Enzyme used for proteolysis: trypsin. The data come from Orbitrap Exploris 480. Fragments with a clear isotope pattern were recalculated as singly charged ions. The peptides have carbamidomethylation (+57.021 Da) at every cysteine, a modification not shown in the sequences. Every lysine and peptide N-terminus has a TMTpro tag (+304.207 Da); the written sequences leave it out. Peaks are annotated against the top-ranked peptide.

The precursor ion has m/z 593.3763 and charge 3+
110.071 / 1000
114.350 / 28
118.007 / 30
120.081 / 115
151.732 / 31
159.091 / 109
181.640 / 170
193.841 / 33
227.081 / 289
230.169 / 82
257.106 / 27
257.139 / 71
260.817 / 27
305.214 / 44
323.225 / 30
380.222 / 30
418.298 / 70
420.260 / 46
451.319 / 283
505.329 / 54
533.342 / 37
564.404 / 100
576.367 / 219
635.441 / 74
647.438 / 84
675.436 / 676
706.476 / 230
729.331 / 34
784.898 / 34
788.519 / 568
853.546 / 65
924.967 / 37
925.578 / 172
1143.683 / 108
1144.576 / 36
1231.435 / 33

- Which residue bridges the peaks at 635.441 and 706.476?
  Subtraction gives 71.035, which matches the residue mass of alanine (A) (71.037).

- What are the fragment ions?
  110.07 imm H; 120.08 imm F; 305.21 intact tag; 418.30 b1; 451.32 y1; 505.33 b2; 564.40 y2; 576.37 b3; 635.44 y3; 647.44 a4; 675.44 b4; 706.48 y4; 788.52 b5; 853.55 y5; 925.58 b6; 1143.68 b8

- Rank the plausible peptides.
  ISAVIHFAALK
Match confidence: 99%